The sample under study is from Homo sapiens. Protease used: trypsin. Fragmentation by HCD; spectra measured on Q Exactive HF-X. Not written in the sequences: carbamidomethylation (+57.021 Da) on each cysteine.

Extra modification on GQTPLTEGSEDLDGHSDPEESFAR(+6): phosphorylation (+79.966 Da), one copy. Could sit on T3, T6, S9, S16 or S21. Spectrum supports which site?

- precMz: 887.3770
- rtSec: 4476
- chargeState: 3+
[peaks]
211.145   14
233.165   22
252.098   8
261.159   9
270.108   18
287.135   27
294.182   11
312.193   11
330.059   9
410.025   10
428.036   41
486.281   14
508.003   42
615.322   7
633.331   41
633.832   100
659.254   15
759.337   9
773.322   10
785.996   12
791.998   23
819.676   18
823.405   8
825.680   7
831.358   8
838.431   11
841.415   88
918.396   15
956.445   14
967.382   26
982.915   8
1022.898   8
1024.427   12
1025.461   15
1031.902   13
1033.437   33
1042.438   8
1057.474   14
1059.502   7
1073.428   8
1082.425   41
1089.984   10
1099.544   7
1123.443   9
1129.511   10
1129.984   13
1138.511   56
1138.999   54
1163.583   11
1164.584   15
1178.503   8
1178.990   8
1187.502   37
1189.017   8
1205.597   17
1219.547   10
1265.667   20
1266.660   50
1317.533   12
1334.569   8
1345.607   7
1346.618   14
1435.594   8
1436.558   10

S16 is the site: GQTPLTEGSEDLDGHS(ph)DPEESFAR(+6). What is seen for y4 at 486.281, y7 at 841.415 and y8 at 956.445 fits S16 and does not fit S21. On the basis of y13^2 at 773.322, y9 at 1123.443 and y11 at 1317.533, the site that fits is S16, not S9. Take y17^2 at 967.382, y18^2 at 1031.902 and y11 at 1317.533: this evidence fits S16 and not T6.

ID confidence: 0.99
Assignments:
int PL: 211.145
b3-NH3: 270.108
b3: 287.135
int TPL-H2O: 294.182
int TPL: 312.193
y4: 486.281
y5: 615.322
y13^2: 773.322
y21^3: 791.998
y7-H2O: 823.405
y22^3: 825.680
y7: 841.415
y17-H3PO4^2: 918.396
y8: 956.445
y17^2: 967.382
y18-H3PO4^2: 982.915
y18-H2O^2: 1022.898
y9-H3PO4: 1025.461
y18^2: 1031.902
y19-H3PO4^2: 1033.437
y19-H2O^2: 1073.428
y19^2: 1082.425
y20-H3PO4^2: 1089.984
y9: 1123.443
y21-H3PO4^2: 1138.511
y21-H2O^2: 1178.503
y21-NH3^2: 1178.990
y21^2: 1187.502
y22-H3PO4^2: 1189.017
y11-H3PO4: 1219.547
y11: 1317.533
y12-H3PO4: 1334.569